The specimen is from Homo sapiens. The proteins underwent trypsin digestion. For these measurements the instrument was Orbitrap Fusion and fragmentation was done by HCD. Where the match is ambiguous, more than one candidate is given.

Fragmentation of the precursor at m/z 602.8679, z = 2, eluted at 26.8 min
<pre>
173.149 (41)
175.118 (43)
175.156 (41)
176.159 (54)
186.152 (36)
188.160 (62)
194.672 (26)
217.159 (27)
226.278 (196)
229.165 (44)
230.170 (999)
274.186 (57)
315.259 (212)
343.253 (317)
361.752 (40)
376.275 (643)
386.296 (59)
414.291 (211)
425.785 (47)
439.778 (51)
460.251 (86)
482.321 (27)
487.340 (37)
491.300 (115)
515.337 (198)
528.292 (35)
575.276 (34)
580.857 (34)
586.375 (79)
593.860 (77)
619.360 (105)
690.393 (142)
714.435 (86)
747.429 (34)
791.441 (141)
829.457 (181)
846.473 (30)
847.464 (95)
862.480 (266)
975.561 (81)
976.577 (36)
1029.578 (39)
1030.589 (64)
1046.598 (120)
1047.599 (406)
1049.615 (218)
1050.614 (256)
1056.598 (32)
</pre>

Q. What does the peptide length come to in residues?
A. Peptide length = 7 residues.

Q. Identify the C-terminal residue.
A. The residue is lysine (K).

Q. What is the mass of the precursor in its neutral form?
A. 1203.721 Da, from (m/z − 1.00728) × 2.

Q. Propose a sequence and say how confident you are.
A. (+229.16)-LATAQDK(+229.16) - high

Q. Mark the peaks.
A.
376.275 y1+
491.300 y2+
619.360 y3+
690.393 y4+
791.441 y5+
862.480 y6+
343.253 b1+
414.291 b2+
515.337 b3+
586.375 b4+
714.435 b5+
829.457 b6+
315.259 a1+
386.296 a2+
487.340 a3+
593.860 p-H2O++
230.170 tag ion

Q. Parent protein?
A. Activator of basal transcription 1 (ABT1, Q9ULW3), residues 236 to 242.

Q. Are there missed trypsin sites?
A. None.

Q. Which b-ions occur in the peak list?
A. b1, b2, b3, b4, b5 and b6.